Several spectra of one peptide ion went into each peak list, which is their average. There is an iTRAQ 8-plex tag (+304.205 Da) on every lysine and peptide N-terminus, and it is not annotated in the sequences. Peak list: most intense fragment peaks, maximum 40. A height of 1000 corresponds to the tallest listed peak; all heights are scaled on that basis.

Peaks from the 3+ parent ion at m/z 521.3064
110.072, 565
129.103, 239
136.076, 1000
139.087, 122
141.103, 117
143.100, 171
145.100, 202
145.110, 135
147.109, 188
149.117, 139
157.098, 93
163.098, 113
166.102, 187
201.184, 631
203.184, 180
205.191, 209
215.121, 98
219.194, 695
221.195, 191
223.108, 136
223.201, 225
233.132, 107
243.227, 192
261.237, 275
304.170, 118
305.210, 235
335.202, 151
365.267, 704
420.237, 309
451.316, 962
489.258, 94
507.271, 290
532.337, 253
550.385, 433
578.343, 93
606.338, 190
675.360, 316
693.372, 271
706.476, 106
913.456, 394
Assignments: {"y(1)": 451.316, "y(2)": 550.385, "y(4)": 706.476, "b(1)": 420.237, "b(2)": 507.271, "b(3)": 606.338, "b(4)": 693.372, "b(6)": 913.456, "b(2)-H2O": 489.258, "b(4)-H2O": 675.360, "a(3)": 578.343, "internal-GV-CO": 129.103, "internal-GV": 157.098, "immonium Y": 136.076, "tag ion": 305.210}
What it could be: {"DSVSYGVVK": 0.99}
Share of listed intensity explained: 45%
Cleavages seen: 8 of 8
Protein match: Fructose-bisphosphate aldolase class 2 (fbaA, P0AB71)

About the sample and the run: Sample source (organism): Escherichia coli. Fragmentation used: HCD.